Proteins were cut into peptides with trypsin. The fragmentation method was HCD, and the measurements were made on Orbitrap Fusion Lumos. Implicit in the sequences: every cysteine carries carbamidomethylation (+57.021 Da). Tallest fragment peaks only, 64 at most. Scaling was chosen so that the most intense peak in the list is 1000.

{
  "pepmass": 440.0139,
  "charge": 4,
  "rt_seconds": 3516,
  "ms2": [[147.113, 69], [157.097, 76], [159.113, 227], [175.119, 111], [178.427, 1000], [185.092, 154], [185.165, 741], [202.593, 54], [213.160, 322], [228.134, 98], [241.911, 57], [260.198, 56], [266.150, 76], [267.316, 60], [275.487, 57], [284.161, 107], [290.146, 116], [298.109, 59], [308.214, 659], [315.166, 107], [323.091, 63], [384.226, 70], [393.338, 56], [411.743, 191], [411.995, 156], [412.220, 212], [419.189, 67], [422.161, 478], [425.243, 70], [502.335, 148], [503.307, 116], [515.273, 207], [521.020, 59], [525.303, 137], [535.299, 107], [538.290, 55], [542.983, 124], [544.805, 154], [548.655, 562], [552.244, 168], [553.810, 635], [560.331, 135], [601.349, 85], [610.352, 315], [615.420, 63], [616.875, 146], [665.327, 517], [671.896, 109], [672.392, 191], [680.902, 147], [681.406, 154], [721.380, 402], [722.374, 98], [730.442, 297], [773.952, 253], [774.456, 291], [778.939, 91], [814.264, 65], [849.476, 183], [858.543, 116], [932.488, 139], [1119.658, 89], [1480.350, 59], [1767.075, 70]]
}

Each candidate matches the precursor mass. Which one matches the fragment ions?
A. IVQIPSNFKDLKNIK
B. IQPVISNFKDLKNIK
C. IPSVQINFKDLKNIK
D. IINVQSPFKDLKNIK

C fits best.

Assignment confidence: 0.99
Peak annotations: y1 at 147.11, y2 at 260.20, int PSV-H2O at 266.15, int PSV at 284.16, y5^2 at 308.21, int SVQ at 315.17, y14^4 at 411.74, y14^4 13C at 412.00, int PSVQ at 412.22, y4 at 502.34, y8^2 at 503.31, b5 at 525.30, y14^3 at 548.66, y9^2 at 560.33, y5 at 615.42, y10^2 at 616.88, y11-H2O^2 at 671.90, y11-NH3^2 at 672.39, y11^2 at 680.90, y11^2 13C at 681.41, y6 at 730.44, y13^2 at 773.95, y13^2 13C at 774.46, y7 at 858.54, y9 at 1119.66